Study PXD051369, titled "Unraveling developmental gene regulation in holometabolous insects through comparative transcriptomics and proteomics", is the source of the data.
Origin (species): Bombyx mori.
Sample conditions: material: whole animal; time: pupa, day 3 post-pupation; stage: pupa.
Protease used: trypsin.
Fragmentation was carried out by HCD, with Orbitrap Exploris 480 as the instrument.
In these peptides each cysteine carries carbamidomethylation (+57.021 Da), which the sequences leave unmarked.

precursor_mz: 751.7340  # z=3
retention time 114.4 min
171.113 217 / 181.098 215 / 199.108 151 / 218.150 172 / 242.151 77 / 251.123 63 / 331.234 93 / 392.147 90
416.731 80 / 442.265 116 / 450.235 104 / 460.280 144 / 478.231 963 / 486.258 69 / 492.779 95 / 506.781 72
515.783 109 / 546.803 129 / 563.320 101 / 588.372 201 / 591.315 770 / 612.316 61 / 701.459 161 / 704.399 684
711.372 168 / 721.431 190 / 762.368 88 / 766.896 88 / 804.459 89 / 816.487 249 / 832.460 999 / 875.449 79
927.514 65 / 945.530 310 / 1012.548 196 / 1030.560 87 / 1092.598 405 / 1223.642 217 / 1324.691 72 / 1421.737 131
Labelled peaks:
y2 218.15
y3 331.23
y4 460.28
y5 588.37
y6 701.46
y7 816.49
y8 945.53
y9 1092.60
y9^2 546.80
y10 1223.64
y10^2 612.32
y11 1324.69
y12 1421.74
y12^2 711.37
y13^2 766.90
b6 721.43
b7 832.46
b7^2 416.73
b9 1030.56
b9^2 515.78
y4-18 442.27
y8-18 927.51
b9-18 1012.55
b9-18^2 506.78
a7 804.46
int(PT-28) 171.11
int(PT-18) 181.10
int(PT) 199.11
int(FED) 392.15
int(EDIK) 486.26
Proposed peptides: {"LLDH(ox)ILQ(-nh3)PTMFEDIKEIAK": 0.40}